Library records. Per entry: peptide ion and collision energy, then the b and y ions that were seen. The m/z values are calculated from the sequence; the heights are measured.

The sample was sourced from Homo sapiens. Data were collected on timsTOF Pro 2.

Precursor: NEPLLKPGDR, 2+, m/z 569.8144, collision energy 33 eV
- [444.22,999] (y_4+)
- [567.31,731] (b_5+)
- [572.32,378] (y_5+)
- [685.40,426] (y_6+)
- [895.54,646] (y_8+)

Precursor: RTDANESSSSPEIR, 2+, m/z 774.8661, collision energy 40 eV
- [288.20,514] (y_2+)
- [774.34,542] (b_7+)
- [775.39,999] (y_7+)
- [991.47,638] (y_9+)
- [1176.55,533] (y_11+)

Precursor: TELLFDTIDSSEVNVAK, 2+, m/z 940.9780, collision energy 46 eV
- [344.18,999] (b_3+)
- [604.33,546] (b_5+)
- [746.40,759] (y_7+)
- [820.41,759] (b_7+)
- [933.49,586] (b_8+)
- [948.46,733] (y_9+)
- [1061.55,733] (y_10+)
- [1277.62,893] (y_12+)

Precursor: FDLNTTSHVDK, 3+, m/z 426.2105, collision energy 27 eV
- [262.14,291] (y_2+)
- [263.10,668] (b_2+)
- [361.21,536] (y_3+)
- [376.19,377] (b_3+)
- [451.22,655] (y_8++)
- [490.23,60] (b_4+)
- [565.28,463] (y_10++)
- [686.35,999] (y_6+)
- [787.39,284] (y_7+)
- [901.44,754] (y_8+)

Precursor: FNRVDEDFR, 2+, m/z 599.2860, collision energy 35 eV
- [322.19,888] (y_2+)
- [517.29,588] (b_4+)
- [632.32,999] (b_5+)
- [761.36,533] (b_6+)
- [780.35,766] (y_6+)
- [876.38,810] (b_7+)
- [1050.50,377] (y_8+)